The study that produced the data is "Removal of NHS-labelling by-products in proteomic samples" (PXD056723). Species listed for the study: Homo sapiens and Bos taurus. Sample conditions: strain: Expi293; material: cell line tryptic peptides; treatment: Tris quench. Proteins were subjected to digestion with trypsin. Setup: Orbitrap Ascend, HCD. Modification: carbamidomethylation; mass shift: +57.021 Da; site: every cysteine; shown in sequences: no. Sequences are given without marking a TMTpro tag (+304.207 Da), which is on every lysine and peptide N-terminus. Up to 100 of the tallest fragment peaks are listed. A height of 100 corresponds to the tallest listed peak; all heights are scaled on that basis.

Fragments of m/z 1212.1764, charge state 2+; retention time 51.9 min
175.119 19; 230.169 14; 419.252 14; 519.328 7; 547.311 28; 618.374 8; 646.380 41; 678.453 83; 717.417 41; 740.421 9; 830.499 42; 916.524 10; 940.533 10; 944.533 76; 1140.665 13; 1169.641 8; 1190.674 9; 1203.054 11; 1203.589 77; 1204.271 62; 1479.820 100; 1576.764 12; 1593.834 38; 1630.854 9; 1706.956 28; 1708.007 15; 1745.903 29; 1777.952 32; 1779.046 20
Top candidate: NQVALNPQNTVFDAKR
Confidence: 0.99
Mods: only the fixed ones
Chemical formula: C94[13C]14H177N27[15N]4O31
Mass error: -8.1 ppm
Intensity explained: 73%
Bond coverage: 12 of 15
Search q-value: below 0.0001
Measured neutral mass: 2422.338 Da
Matched peaks: 175.119 y1, 419.252 b1, 519.328 a2, 547.311 b2, 618.374 a3, 646.380 b3, 678.453 y3, 717.417 b4, 740.421 y10++, 830.499 b5, 940.533 y5, 944.533 b6, 1140.665 y7, 1169.641 b8, 1479.820 y10, 1593.834 y11, 1630.854 b12, 1706.956 y12, 1745.903 b13, 1777.952 y13